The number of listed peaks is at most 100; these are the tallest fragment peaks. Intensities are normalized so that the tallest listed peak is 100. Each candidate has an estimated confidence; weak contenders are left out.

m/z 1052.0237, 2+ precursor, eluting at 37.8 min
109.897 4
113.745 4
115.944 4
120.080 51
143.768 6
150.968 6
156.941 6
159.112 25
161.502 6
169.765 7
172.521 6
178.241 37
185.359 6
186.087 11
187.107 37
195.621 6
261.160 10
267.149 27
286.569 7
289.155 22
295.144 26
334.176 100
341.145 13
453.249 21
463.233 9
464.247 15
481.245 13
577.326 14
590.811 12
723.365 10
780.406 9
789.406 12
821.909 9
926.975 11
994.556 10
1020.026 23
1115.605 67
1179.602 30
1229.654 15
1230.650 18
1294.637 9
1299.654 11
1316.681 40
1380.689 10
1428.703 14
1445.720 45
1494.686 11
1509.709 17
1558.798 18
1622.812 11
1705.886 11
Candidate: SVFFIESNPTKEM(ox)LSTTR
Probability correct: 0.90
Could also be: nothing close
Molecular formula: C92H147N23O31S
Theoretical neutral mass: 2102.0354 Da
Intensity explained: 65%
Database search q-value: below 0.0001
Precursor neutral mass: 2102.033 Da
Residues whose order the peaks leave open: S1-V2, S7-N8, P9-M13, S15-R18
Ions assigned: 120.080 immonium F; 159.112 a2; 187.107 b2; 334.176 b3; 453.249 a4; 463.233 b4-H2O; 464.247 y4; 481.245 b4; 577.326 y5; 723.365 b6; 789.406 y7-CH4SO; 1020.026 prec-CH4SO^2; 1115.605 y10-CH4SO; 1179.602 y10; 1229.654 y11-CH4SO; 1230.650 y11-CH4SO isotope; 1316.681 y12-CH4SO; 1380.689 y12; 1445.720 y13-CH4SO; 1509.709 y13; 1558.798 y14-CH4SO; 1622.812 y14

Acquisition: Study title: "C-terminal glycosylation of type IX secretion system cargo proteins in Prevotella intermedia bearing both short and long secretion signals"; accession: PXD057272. Source organism: Prevotella intermedia ATCC 25611 = DSM 20706. The digesting enzyme was trypsin. The mass spectrometer was Orbitrap Fusion Lumos.